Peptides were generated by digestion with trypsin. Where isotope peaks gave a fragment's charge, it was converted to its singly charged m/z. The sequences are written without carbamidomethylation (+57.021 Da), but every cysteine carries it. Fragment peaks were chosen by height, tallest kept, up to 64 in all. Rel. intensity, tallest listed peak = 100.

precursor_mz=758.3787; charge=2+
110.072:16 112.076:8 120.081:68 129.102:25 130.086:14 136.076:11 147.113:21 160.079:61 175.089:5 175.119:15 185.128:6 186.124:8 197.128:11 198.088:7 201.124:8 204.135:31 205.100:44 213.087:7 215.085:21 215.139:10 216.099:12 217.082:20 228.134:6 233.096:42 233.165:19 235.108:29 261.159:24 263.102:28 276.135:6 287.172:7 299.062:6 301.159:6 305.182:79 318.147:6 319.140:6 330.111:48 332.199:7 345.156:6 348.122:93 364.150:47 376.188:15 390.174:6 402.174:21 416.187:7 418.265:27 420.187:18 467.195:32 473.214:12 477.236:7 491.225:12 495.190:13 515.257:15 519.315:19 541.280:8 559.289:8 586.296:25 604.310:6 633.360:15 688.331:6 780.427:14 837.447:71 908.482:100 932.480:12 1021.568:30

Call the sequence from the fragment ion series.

The uncharged mass of the precursor at m/z 758.3787 (2+) is 1514.743 Da.

y series read C-terminus first; origin at water plus a proton (19.018):
y1 147.113: +128.095 = K
y2 204.135: +57.022 = G
y3 305.182: +101.047 = T
y4 418.265: +113.083 = L/I
y5 519.315: +101.050 = T
y6 633.360: +114.045 = N
y7 780.427: +147.067 = F
y8 837.447: +57.020 = G
y9 908.482: +71.035 = A
y10 1021.568: +113.086 = L/I
The whole peptide (MH+) lies 494.18 above the last y ion, matching a stretch that the mass alone does not identify

Starting from a proton (1.007), the b series reads from the N-terminus:
b2 233.096: +232.089 = possibly M + T
b3 348.122: +115.026 = D
b4 495.190: +147.068 = F

That gives (232.089 Da)DFLAGFNTLTGK; these steps do not settle the rest. Each L may be isoleucine.

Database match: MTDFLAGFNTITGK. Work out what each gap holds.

232.089 Da is MT, whose residues add up to 232.088.
Its calculated mass is 1514.744 Da, and the precursor gives 1514.743.

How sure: very strong
Fragment assignments:
908.482 → y9
348.122 → b3
305.182 → y3
837.447 → y8
120.081 → Imm-F
330.111 → b3-H2O
364.150 → internal TDF
205.100 → a2
233.096 → b2
467.195 → a4
204.135 → y2
1021.568 → y10
235.108 → internal DF-CO
263.102 → internal DF
418.265 → y4
129.102 → y1-H2O
261.159 → internal FL
215.085 → b2-H2O
147.113 → y1
217.082 → internal TD
233.165 → internal FL-CO
519.315 → y5
420.187 → internal GFNT
633.360 → y6
376.188 → internal DFL
780.427 → y7
130.086 → y1-NH3
495.190 → b4
216.099 → internal NT
197.128 → internal TI-H2O
215.139 → internal TI
186.124 → y2-H2O
198.088 → internal NT-H2O
477.236 → internal TDFL
287.172 → y3-H2O
332.199 → internal FLA
276.135 → internal AGF
319.140 → internal GFN
185.128 → internal LA